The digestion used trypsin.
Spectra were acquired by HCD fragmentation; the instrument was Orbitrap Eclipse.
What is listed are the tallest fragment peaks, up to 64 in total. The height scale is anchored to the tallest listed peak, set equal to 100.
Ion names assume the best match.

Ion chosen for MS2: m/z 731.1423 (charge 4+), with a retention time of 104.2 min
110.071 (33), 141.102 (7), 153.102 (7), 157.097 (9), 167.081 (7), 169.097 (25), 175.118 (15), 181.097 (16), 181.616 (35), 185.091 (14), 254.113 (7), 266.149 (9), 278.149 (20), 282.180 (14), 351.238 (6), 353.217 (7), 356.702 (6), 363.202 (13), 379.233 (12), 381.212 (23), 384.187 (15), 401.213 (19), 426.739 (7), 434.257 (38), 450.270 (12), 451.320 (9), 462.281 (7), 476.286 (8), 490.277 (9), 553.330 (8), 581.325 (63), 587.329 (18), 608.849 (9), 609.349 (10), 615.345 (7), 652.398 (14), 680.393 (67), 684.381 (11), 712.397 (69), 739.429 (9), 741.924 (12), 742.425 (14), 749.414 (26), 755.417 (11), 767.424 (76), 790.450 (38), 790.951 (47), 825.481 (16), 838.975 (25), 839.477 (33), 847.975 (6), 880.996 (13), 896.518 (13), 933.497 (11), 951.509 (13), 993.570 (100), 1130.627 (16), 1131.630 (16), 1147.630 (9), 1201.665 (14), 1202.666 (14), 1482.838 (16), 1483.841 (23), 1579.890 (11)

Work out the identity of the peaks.
- y1 +R, 175.118
- y3 +PE, 401.213
- y5 +TI, 615.345
- y6 +P, 712.397
- y6^2, 356.702
- y7 +L, 825.481
- y8 +A, 896.518
- y9 +P, 993.570
- y10 +H, 1130.627
- y11 +A, 1201.665
- y14 +PAI, 1482.838
- y14^2, 741.924
- y15 +P, 1579.890
- y15^2, 790.450
- y16^2 +P, 838.975
- b1 +[+304.2071]-E, 434.257
- b2 +F, 581.325
- b3 +V, 680.393
- b4 +S, 767.424
- b6 +PS, 951.509
- y3-NH3, 384.187
- b4-H2O, 749.414
- b6-H2O, 933.497
- b8-H3PO4, 1147.630
- a2, 553.330
- a3, 652.398
- a4, 739.429
- int PA-CO, 141.102
- int SP-CO, 157.097
- int SP-H2O, 167.081
- int PA, 169.097
- int SP, 185.091
- int PPA, 266.149
- int PAI, 282.180
- int PAIA, 353.217
- int PPPA, 363.202
- int PPAI, 379.233
- int PPAIA, 450.270
- int PPPAI, 476.286
- int PAIAH, 490.277
- int PPAIAH, 587.329
- imm(H), 110.071
- y14^2 13C, 742.425
- y15^2 13C, 790.951
- y16^2 13C, 839.477
- y10 13C, 1131.630
- y11 13C, 1202.666
- y14 13C, 1483.841

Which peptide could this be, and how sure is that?
[+304.2071]-EFVSPSLT[+79.9663]PPPAIAHPALPTIPER [fairly confident, 95%]

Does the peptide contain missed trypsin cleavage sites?
The peptide contains none.